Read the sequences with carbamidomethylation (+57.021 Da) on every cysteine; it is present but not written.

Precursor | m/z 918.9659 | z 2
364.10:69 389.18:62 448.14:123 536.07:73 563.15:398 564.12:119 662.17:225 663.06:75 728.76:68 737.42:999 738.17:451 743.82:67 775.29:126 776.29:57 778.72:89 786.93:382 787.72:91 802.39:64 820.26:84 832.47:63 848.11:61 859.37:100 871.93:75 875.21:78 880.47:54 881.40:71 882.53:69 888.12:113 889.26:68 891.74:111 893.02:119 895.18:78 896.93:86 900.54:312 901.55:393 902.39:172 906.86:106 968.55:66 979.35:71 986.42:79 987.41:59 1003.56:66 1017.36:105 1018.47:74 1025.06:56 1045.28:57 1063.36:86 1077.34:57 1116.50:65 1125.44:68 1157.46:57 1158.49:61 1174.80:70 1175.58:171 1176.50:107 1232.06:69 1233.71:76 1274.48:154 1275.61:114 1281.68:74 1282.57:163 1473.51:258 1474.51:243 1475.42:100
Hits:
1) TYVPEMVELLVDCLR (very high)
Theoretical neutral mass: 1835.9161 Da; Bond coverage: 8 of 14; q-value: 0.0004; Observed mass: 1835.917 Da; Residues the ladder does not order: T1-Y2, P4-M6, E8-L9, C13-R15
Fragment assignments: 448.14: y3, 563.15: y4, 662.17: y5, 775.29: y6, 1017.36: y8, 1116.50: y9, 1473.51: y12, 737.42: y12(2+), 786.93: y13(2+), 364.10: b3, 820.26: b7, 1175.58: b10, 1274.48: b11, 859.37: y14-H2O(2+), 1157.46: b10-H2O, 564.12: y4 isotope, 663.06: y5 isotope, 776.29: y6 isotope, 1018.47: y8 isotope, 1176.50: b10 isotope, 1275.61: b11 isotope, 1474.51: y12 isotope

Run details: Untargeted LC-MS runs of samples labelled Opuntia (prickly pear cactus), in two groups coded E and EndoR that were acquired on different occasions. For digestion, trypsin was used. Tandem mass spectra were obtained by CID. The fragment scans are low resolution (about ±0.5 m/z).